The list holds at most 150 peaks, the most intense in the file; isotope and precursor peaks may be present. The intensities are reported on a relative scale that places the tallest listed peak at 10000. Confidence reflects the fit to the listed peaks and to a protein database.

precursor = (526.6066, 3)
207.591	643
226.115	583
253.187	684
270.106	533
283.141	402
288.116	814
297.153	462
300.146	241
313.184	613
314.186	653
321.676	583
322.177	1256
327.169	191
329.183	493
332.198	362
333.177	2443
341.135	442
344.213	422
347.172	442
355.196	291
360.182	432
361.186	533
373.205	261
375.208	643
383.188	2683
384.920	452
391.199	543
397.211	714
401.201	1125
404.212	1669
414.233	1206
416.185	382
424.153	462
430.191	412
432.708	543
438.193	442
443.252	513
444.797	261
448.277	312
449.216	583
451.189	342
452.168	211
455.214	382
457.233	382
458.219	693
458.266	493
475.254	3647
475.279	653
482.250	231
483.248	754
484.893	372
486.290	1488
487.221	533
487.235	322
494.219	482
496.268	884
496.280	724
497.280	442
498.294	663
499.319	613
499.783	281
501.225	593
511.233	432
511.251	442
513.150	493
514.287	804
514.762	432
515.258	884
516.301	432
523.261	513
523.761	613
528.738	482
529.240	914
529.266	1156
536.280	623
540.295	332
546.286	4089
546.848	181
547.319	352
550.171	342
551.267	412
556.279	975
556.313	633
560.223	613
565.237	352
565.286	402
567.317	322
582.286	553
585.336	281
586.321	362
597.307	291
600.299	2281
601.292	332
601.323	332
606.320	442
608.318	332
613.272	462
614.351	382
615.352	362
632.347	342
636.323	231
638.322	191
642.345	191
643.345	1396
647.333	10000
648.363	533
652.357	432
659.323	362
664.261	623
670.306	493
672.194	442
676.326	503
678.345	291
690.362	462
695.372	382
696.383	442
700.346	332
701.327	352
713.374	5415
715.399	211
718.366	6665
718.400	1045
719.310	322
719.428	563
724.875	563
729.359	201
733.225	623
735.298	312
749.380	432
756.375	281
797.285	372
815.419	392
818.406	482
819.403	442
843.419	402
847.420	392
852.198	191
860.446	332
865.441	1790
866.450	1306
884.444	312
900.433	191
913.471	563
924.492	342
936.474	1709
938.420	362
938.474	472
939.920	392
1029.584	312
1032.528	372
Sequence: IADTIQAFATAAADAK
Match confidence: 0.99
Lower-ranked matches: none in contention
Modifications: none; Formula: C69H112N18O24; Theoretical neutral mass: 1576.8097 Da; Mass error: -7.4 ppm; Matched intensity: 50%; Backbone bonds with an ion: 10 of 15; From protein: Old yellow enzyme (OYE)-family NADH:flavin oxidoreductase (CCNA_02213, A0A0H3C8H7); Position in protein: 141-156; Organism: Caulobacter vibrioides; Precursor neutral mass: 1576.798 Da; Cleavage: one end was not made by the enzyme; Order not fixed by the main ion series: I1-T4, D14-K16
Ion assignments: 270.11 int ADT-H2O; 288.12 int ADT; 313.18 int IQA; 333.18 y3+; 347.17 int QAF; 373.21 a4+; 383.19 b4-H2O+; 401.20 b4+; 404.21 y4+; 414.23 int TIQA; 457.23 y5-H2O+; 458.22 y5-NH3+; 475.25 y5+; 486.29 a5+; 496.28 b5-H2O+; 497.28 b5-H2O+ isotope; 514.29 b5+; 523.76 y11-H2O++; 529.27 y6-NH3+; 546.29 y6+; 614.35 a6+; 642.35 b6+; 647.33 y7+; 695.37 b7-H2O+; 700.35 y8-H2O+; 713.37 b7+; 718.37 y8+; 843.42 b8-NH3+; 847.42 y9-H2O+; 860.45 b8+; 865.44 y9+; 866.45 y9+ isotope; 913.47 b9-H2O+; 936.47 y10+; 1032.53 b10+

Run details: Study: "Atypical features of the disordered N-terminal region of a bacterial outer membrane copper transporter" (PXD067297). Organism of origin: Caulobacter vibrioides NA1000. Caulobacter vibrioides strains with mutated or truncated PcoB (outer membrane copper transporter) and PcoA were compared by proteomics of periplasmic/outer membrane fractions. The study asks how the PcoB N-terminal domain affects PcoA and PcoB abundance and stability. The sample: strain: NA1000; medium: PYE. The digest was prepared with trypsin. The mass spectrometer was timsTOF Pro.